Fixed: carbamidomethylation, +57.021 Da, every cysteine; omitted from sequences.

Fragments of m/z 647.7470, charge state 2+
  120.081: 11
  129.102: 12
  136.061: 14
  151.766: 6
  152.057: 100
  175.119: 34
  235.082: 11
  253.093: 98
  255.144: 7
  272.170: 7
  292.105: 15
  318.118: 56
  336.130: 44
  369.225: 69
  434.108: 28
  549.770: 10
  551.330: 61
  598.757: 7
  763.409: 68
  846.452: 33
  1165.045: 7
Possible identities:
#1 HDT[+79.9663]PDLS[+79.9663]PPR: 99%
PTMs: phosphorylation on T3 and phosphorylation on S7
Monoisotopic mass: 1293.4792 Da
Error: +0.2 ppm
Explained intensity: 62%
Backbone bonds with an ion: 5 of 9
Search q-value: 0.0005
Protein match: BUD13 homolog (Bud13, Q8R149)
Protein's organism: Mus musculus
Observed mass: 1293.479 Da
Order taken from the database: H1-D2, P4-S7
Assigned peaks: {"y1": 175.119, "b2-H2O": 235.082, "b2": 253.093, "y2-NH3": 255.144, "y2": 272.170, "b3-H3PO4": 336.130, "y3": 369.225, "b3": 434.108, "y5-H3PO4": 551.330, "p-H3PO4(2+)": 598.757, "y7-H3PO4": 763.409}

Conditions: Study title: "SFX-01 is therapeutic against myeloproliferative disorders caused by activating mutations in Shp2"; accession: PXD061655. Sample from Mus musculus. The study tests whether the sulforaphane complex SFX-01 inhibits hyperactive Shp2 in a Ptpn11 D61G mouse model of Noonan syndrome. For phosphoproteomics, CD11b+ myeloid bone marrow cells from wild-type or Ptpn11 D61G heterozygous mice were treated with PBS or 10 µM SFX-01 for 2 h, and their phosphopeptides were profiled. Conditions of this sample: material: CD11b+ myeloid bone marrow cells; genotype: Ptpn11 D61G heterozygous; time: 2 h; medium: serum-free medium; extract: TiO2-enriched phosphopeptides. Cleaved with trypsin. Data were collected on Q Exactive.